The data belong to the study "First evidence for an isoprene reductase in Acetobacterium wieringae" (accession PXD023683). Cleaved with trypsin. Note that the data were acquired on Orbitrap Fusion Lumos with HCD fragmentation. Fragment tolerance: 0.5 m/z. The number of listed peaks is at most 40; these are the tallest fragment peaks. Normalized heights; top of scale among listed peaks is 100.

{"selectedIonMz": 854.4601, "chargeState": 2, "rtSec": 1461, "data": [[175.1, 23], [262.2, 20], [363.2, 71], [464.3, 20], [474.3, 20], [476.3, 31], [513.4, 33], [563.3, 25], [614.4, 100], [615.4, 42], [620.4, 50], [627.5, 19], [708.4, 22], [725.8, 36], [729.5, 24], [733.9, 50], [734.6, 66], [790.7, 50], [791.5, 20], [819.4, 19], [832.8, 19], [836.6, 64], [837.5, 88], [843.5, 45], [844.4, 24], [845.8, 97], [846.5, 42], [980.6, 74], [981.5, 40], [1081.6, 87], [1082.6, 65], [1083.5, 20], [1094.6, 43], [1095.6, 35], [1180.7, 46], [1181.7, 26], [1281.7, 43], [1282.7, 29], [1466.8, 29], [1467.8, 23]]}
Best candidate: KIGQTVTHNDTPQIR
Probability: 99%
Mods: none
Mass error: -0.4 ppm
Intensity explained: 62%
Residues the ladder does not order: G3-Q4, P12-I14
Marked peaks: 614.4 = y5 | 845.8 = p-H2O++ | 1081.6 = y9 | 980.6 = y8 | 1082.6 = y9 isotope | 790.7 = y14++ | 733.9 = y13++ | 1180.7 = y10 | 843.5 = y7 | 1094.6 = b10 | 1281.7 = y11 | 615.4 = y5 isotope | 981.5 = y8 isotope | 1095.6 = b10 isotope | 513.4 = y4 | 1282.7 = y11 isotope | 1466.8 = y13 | 1181.7 = y10 isotope | 844.4 = y7 isotope | 729.5 = y6 | 1467.8 = y13 isotope | 175.1 = y1 | 627.5 = b6